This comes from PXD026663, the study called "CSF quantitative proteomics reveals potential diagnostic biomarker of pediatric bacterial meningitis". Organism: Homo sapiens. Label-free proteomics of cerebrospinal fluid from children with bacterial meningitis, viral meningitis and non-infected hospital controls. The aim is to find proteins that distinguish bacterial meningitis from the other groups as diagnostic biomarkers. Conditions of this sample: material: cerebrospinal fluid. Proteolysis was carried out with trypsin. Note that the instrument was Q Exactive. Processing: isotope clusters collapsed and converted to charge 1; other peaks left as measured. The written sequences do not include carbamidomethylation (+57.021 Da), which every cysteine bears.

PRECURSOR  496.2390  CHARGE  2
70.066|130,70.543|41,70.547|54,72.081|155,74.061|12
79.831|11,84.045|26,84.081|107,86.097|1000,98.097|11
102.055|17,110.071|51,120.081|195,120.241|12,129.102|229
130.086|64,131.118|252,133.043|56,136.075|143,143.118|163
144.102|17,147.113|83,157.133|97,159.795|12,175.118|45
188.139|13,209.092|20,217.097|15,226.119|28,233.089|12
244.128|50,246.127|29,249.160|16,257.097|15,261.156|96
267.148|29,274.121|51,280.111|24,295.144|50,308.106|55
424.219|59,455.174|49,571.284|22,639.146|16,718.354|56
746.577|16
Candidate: LCFFYNK 99%
Modifications: only the fixed ones
Precursor error: +0.1 ppm
Backbone bonds with an ion: 5 of 6
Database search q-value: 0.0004
From protein: Afamin (AFM, P43652)
Location: 123-129
Measured neutral mass: 990.463 Da
Order taken from the database: L1-C2
Annotated peaks: 147.113 = y1 +K, 261.156 = y2 +N, 424.219 = y3 +Y, 571.284 = y4 +F, 718.354 = y5 +F, 274.121 = b2 +LC, 129.102 = y1-H2O, 130.086 = y1-NH3, 244.128 = y2-NH3, 246.127 = a2, 267.148 = int(FF-CO), 280.111 = int(CF-CO), 295.144 = int(FF), 308.106 = int(CF), 455.174 = int(CFF), 84.081 = imm K-NH3, 86.097 = imm L/I, 120.081 = imm F, 133.043 = imm C(cam), 136.075 = imm Y